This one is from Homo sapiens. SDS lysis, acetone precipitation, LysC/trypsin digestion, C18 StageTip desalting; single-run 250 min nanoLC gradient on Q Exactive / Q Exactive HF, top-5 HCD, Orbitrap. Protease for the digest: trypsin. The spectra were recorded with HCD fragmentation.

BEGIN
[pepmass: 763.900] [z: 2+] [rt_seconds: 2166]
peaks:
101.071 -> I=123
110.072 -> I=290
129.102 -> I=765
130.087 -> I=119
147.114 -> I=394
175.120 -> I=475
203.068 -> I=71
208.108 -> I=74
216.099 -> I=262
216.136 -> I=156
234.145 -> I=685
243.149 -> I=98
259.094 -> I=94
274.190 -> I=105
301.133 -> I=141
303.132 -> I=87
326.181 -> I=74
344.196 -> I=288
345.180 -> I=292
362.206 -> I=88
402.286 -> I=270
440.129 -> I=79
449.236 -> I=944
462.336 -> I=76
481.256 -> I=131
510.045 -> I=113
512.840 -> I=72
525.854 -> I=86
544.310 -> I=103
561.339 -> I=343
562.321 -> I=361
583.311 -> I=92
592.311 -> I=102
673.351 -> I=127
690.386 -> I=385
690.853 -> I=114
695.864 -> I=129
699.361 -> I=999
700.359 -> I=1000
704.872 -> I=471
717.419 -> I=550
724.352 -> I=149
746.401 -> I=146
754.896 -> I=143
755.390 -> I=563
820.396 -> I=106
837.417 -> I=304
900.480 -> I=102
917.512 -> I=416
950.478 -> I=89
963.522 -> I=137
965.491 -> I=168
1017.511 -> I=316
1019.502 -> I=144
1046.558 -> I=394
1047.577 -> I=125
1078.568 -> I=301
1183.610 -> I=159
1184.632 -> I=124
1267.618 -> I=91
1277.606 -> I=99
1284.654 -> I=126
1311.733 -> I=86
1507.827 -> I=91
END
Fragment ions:
147.114: y1 +K
234.145: y2 +S
362.206: y3 +Q
449.236: y4 +S
562.321: y5 +L
690.386: y6 +Q
917.512: y8 +NI
1046.558: y9 +E
1183.610: y10 +H
592.311: y10 2+
1284.654: y11 +T
243.149: b2 +KN
344.196: b3 +T
481.256: b4 +H
724.352: b6 +EN
837.417: b7 +I
965.491: b8 +Q
1078.568: b9 +L
583.311: b10 2+ +S
690.853: b12 2+ +QS
129.102: y1-H2O
130.087: y1-NH3
216.136: y2-H2O
345.180: y3-NH3
544.310: y5-H2O
673.351: y6-NH3
900.480: y8-NH3
1267.618: y11-NH3
326.181: b3-H2O
820.396: b7-NH3
754.896: precursor-H2O 2+
755.390: precursor-NH3 2+
216.099: int NT
303.132: int SQS
101.071: imm(Q)
110.072: imm(H)
Possible peptides:
1. KNTHENIQLSQSK (firm)
Modified residues: none | Calculated monoisotopic mass: 1525.7849 Da | Share of listed intensity explained: 58% | From protein: Membrane-bound glycerophospholipid O-acyltransferase 2 (MBOAT2, Q6ZWT7) | Taxon: Homo sapiens | Neutral mass: 1525.785 Da